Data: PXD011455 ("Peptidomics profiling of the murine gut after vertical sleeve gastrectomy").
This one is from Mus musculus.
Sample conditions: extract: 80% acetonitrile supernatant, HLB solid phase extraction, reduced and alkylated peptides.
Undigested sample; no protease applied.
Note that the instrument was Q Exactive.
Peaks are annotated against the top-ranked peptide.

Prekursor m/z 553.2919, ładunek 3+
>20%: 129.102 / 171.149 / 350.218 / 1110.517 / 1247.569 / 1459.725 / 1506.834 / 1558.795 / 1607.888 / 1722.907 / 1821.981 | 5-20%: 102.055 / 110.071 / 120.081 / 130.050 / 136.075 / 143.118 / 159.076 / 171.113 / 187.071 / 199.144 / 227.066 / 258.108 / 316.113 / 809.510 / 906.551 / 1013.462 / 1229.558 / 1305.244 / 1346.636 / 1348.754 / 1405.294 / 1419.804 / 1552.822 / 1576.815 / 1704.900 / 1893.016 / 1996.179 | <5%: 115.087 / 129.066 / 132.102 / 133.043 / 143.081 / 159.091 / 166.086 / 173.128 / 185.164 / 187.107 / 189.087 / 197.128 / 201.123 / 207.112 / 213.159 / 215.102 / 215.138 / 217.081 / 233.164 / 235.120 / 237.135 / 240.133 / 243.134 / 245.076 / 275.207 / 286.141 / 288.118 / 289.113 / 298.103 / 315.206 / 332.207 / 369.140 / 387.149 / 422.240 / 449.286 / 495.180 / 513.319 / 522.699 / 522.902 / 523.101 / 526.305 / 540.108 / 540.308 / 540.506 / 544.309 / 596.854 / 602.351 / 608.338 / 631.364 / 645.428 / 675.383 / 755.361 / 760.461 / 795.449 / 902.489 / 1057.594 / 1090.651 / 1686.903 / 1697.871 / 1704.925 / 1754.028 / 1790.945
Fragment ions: 110.071 = Imm-H; 120.081 = Imm-F; 166.086 = y1; 171.149 = a2; 199.144 = b2; 350.218 = internal LVH; 449.286 = internal VLVH; 755.361 = y7; 1013.462 = y11; 1110.517 = y12; 1229.558 = y13-H2O; 1247.569 = y13; 1346.636 = y14; 1459.725 = y15; 1558.795 = y16
ID: VVLVHPGGGSTSRASSF
Probability correct: 0.95
Next best: nothing close
Modifications: none | Monoisotopic mass: 1656.8584 Da | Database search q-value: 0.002